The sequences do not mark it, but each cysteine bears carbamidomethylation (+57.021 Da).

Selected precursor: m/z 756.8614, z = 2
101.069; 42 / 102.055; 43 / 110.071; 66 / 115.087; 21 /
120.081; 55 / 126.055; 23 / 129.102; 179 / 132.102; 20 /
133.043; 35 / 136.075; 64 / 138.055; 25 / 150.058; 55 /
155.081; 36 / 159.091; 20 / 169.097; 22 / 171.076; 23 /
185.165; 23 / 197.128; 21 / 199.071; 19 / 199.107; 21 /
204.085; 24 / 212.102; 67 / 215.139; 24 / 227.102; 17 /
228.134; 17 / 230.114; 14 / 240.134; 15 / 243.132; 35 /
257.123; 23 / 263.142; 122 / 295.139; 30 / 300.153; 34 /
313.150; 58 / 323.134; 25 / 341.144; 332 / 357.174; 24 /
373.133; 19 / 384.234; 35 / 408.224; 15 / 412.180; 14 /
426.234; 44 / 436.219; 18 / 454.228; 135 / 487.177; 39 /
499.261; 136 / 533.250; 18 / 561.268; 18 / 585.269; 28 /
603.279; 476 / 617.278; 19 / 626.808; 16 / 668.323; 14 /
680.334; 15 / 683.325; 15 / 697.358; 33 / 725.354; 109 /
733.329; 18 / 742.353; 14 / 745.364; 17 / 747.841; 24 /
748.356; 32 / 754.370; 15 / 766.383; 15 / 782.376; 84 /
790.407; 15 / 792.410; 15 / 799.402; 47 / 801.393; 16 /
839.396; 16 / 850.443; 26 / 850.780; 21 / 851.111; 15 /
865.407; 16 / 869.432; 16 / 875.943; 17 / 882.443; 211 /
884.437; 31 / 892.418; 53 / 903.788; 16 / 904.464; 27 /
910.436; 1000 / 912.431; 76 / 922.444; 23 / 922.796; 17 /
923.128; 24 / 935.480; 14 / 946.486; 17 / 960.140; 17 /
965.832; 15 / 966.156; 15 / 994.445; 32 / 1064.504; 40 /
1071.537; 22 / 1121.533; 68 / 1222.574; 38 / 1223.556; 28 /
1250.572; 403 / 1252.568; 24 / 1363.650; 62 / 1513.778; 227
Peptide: LNRDPEGQPGGELM
Match confidence: firm
Modified residues: none
Formula: C62H101N19O23S
Calculated mass: 1511.7038 Da
Precursor error: +2.9 ppm
Explained intensity: 66%
Backbone bonds with an ion: 10 of 13
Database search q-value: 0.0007
Precursor neutral mass: 1511.708 Da
Order not shown by the fragments: L1-N2, P5-E6, P9-G10
Fragment annotation: 101.069 -> imm. Q | 102.055 -> imm. E | 150.058 -> y1 | 155.081 -> internal-PG | 199.107 -> internal-PE-CO | 212.102 -> internal-PGG | 215.139 -> internal-EL-CO | 227.102 -> internal-PE | 228.134 -> b2 | 243.132 -> internal-EL | 263.142 -> y2 | 300.153 -> internal-GEL | 341.144 -> internal-PGGE | 357.174 -> internal-GGEL | 384.234 -> b3 | 412.180 -> internal-PEGQ | 454.228 -> internal-PGGEL | 499.261 -> b4 | 561.268 -> b11(2+) | 585.269 -> y6-H2O | 603.279 -> y6 | 617.278 -> b12-NH3(2+) | 697.358 -> a6 | 725.354 -> b6 | 782.376 -> b7 | 882.443 -> a8 | 892.418 -> b8-H2O | 910.436 -> b8 | 1064.504 -> b10 | 1121.533 -> b11 | 1222.574 -> a12 | 1250.572 -> b12 | 1363.650 -> b13

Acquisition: Sample origin: Mus musculus. Sample details: extract: 80% acetonitrile supernatant, HLB solid phase extraction, reduced and alkylated peptides. Digestion: none; peptides measured without protease treatment. The measurements were made on Q Exactive.